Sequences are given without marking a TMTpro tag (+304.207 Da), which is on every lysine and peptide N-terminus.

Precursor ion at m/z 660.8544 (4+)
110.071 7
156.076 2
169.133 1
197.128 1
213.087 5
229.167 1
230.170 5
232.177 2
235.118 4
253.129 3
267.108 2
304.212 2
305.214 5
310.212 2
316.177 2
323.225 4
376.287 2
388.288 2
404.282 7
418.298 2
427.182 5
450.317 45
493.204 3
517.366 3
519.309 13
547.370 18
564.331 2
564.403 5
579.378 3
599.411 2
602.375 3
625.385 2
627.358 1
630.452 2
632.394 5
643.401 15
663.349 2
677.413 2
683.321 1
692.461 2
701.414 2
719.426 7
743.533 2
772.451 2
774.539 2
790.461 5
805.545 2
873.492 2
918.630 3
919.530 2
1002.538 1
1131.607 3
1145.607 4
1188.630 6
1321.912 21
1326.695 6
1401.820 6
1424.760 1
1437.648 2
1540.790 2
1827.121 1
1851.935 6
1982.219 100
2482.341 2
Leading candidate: VDISAPDVDVHGPDW(diox)HLK
How sure: 90%
Modifications: dioxidation on W15; Error: +1.7 ppm; Share of listed intensity explained: 21%; Backbone bonds with an ion: 12 of 17; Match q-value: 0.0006; Taxon: Mus musculus; Neutral mass: 2639.388 Da; Residues whose order the peaks leave open: P6-D7, V8-D9, P13-D14, W15-H16, L17-K18
Annotation:
110.071 7 imm. H
156.076 2 unassigned
169.133 1 unassigned
197.128 1 unassigned
213.087 5 unassigned
229.167 1 unassigned
230.170 5 unassigned
232.177 2 unassigned
235.118 4 unassigned
253.129 3 unassigned
267.108 2 unassigned
304.212 2 unassigned
305.214 5 intact tag
310.212 2 unassigned
316.177 2 unassigned
323.225 4 unassigned
376.287 2 a1+
388.288 2 unassigned
404.282 7 b1+
418.298 2 unassigned
427.182 5 PDVD internal
450.317 45 unassigned
493.204 3 unassigned
517.366 3 unassigned
519.309 13 b2+
547.370 18 unassigned
564.331 2 unassigned
564.403 5 y2+
579.378 3 unassigned
599.411 2 unassigned
602.375 3 unassigned
625.385 2 unassigned
627.358 1 unassigned
630.452 2 unassigned
632.394 5 b3+
643.401 15 unassigned
663.349 2 y8++
677.413 2 unassigned
683.321 1 unassigned
692.461 2 unassigned
701.414 2 b4-H2O+
719.426 7 b4+
743.533 2 unassigned
772.451 2 b5-H2O+
774.539 2 unassigned
790.461 5 b5+
805.545 2 unassigned
873.492 2 unassigned
918.630 3 unassigned
919.530 2 y4+
1002.538 1 b7+
1131.607 3 y6+
1145.607 4 unassigned
1188.630 6 y7+
1321.912 21 unassigned
1326.695 6 unassigned
1401.820 6 unassigned
1424.760 1 y9+
1437.648 2 unassigned
1540.790 2 unassigned
1827.121 1 unassigned
1851.935 6 unassigned
1982.219 100 unassigned
2482.341 2 unassigned

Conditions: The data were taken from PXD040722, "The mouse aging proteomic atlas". Organism(s): Mus musculus. The sample: strain: C57BL/6J; genotype: wild type; mixed in run: ages 6, 15, 24 and 30 months. Proteolysis was carried out with trypsin. The mass spectrometer was Orbitrap Fusion Lumos.